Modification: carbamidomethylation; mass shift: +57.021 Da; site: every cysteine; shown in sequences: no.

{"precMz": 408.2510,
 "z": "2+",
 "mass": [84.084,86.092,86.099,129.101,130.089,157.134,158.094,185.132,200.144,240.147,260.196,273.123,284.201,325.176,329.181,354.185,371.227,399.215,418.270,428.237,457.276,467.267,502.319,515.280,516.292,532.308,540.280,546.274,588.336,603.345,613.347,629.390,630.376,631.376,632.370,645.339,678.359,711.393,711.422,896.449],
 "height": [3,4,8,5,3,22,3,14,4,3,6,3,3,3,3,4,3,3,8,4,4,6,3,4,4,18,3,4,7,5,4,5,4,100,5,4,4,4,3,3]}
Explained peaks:
260.20 y2
418.27 y4
532.31 y5
631.38 y6
129.10 y1-H2O
130.09 y1-NH3
515.28 y5-NH3
157.13 a2
Possible sequences: {"AIVNSALK": "secure, 99%"}
Modified residues: none
Precursor error: -4.7 ppm
Intensity explained: 54%
Bonds covered: 4 of 7
Source protein: SUN domain-containing protein 1 (SUN1, O94901)
Position in protein: 597-604

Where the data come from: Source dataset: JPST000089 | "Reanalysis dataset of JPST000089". Source species: Homo sapiens. The proteins had been digested by trypsin. The spectra were recorded on TripleTOF 5600.